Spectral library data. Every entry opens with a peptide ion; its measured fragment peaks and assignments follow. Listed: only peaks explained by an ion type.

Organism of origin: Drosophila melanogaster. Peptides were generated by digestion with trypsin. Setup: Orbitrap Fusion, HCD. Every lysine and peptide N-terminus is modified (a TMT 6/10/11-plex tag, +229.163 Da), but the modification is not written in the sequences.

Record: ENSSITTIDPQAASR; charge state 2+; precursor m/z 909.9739
158.092	1	y1-NH3
175.119	5	y1
226.118	4	PQ internal
230.170	8	cleaved tag
245.124	2	y2-NH3
262.150	1	y2
297.155	5	PQA internal
331.217	4	a1
333.187	1	y3
359.212	7	b1
368.192	3	PQAA internal
387.198	1	y4-NH3
404.224	2	y4
445.260	1	a2
455.224	1	PQAAS internal
473.254	5	b2
560.286	5	b3
611.324	4	y6-H2O
612.307	5	y6-NH3
619.323	3	a4
629.335	100	y6
647.318	12	b4
732.407	4	a5
742.392	1	b5-H2O
744.361	1	y7
760.402	8	b5
843.440	2	b6-H2O
861.450	6	b6
900.966	1	precursor-H2O(2+)
901.463	2	precursor-NH3(2+)
944.487	4	b7-H2O
958.493	1	y9
962.497	5	b7
1057.570	2	b8-H2O
1059.540	3	y10
1075.580	2	b8
1172.598	2	b9-H2O
1173.577	2	b9-NH3
1190.607	22	b9
1259.656	1	y12
1460.729	2	y14
Reliability: almost certain, 99%

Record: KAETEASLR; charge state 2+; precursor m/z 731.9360
157.109	3	y1-H2O
158.093	13	y1-NH3
173.129	8	SL-CO internal
175.120	100	y1
201.124	5	SL internal
230.171	78	cleaved tag
271.177	14	y2-NH3
288.204	13	y2
358.210	8	y3-NH3
375.236	9	y3
428.263	3	y4-H2O
429.247	5	y4-NH3
444.783	9	b4(2+)
446.274	83	y4
509.305	49	b5(2+)
544.824	36	b6(2+)
559.436	13	a1
575.317	7	y5
579.335	24	b7-H2O(2+)
587.431	35	b1
588.340	58	b7(2+)
630.473	4	a2
635.877	11	b8-H2O(2+)
644.885	12	b8(2+)
658.468	11	b2
676.366	39	y6
722.934	26	precursor-H2O(2+)
723.428	72	precursor-NH3(2+)
759.516	7	a3
787.512	21	b3
805.409	7	y7
860.565	3	a4
876.447	24	y8
888.560	6	b4
989.609	9	a5
1017.603	22	b5
1060.648	3	a6
1088.641	10	b6
1147.679	5	a7
1157.663	5	b7-H2O
1175.674	13	b7
Reliability: almost certain, 99%

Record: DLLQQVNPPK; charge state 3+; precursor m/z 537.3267
184.108	4	NP-CO internal
212.103	2	NP internal
214.118	3	VN internal
230.170	21	cleaved tag
237.167	12	y2(2+)
242.149	1	LQ internal
257.124	4	QQ internal
285.694	28	y3(2+)
311.170	1	VNP internal
345.196	22	b1
359.248	1	y1-NH3
376.275	62	y1
430.285	10	a2
458.280	80	b2
473.327	97	y2
543.369	11	a3
552.369	10	y3-H2O
570.380	79	y3
571.363	100	b3
666.413	1	y4-H2O
667.395	8	y4-NH3
671.428	9	a4
684.423	30	y4
699.422	71	b4
783.492	5	y5
799.486	9	a5
810.453	4	b5-NH3
827.481	51	b5
898.554	1	a6
926.549	6	b6
1040.592	3	b7
Reliability: almost certain, 99%